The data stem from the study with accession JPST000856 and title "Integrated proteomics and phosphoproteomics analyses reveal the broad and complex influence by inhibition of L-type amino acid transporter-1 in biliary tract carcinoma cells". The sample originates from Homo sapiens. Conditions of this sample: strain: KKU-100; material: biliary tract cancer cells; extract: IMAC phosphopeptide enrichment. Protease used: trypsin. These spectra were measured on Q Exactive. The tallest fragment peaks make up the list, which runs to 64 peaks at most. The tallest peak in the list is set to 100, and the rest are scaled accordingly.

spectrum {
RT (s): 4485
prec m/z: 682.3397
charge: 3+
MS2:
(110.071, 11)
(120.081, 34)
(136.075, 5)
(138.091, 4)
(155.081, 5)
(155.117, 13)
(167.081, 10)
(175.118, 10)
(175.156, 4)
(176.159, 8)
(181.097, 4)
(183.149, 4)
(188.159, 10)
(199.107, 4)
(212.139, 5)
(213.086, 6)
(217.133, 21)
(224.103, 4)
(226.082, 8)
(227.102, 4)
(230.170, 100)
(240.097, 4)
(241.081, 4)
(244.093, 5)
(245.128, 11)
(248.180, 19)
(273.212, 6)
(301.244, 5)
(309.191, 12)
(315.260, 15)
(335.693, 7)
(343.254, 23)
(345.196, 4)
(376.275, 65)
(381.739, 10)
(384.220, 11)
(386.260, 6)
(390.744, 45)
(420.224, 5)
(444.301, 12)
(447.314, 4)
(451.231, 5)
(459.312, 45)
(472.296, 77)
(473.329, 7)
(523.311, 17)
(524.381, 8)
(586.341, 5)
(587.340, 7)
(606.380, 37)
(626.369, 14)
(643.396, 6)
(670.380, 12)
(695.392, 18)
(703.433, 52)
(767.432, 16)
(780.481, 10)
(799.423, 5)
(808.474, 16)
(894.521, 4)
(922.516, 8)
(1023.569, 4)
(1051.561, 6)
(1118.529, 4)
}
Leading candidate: [TMT6plex]-IEPGS[Phospho]LNEEPFM[Oxidation]K[TMT6plex], 0.99
Modifications: a TMT 6/10/11-plex tag on the N-terminus, phosphorylation on S5, oxidation on M12 and a TMT 6/10/11-plex tag on K13
Monoisotopic mass: 2043.9994 Da
Share of listed intensity explained: 63%
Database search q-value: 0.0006
Neutral mass: 2043.997 Da
Order not shown by the fragments: P3-G4, S5-E9
Fragment annotation:
mz,ion
230.170,intact tag
472.296,b2
376.275,y1
703.433,y4-CH4SO
459.312,y2-CH4SO
606.380,y3-CH4SO
120.081,F immonium
343.254,b1
695.392,b5-H3PO4
523.311,y2
808.474,b6-H3PO4
767.432,y4
315.260,a1
626.369,b4
444.301,a2
670.380,y3
384.220,y4^2
922.516,b7-H3PO4
335.693,y3^2
1051.561,b8-H3PO4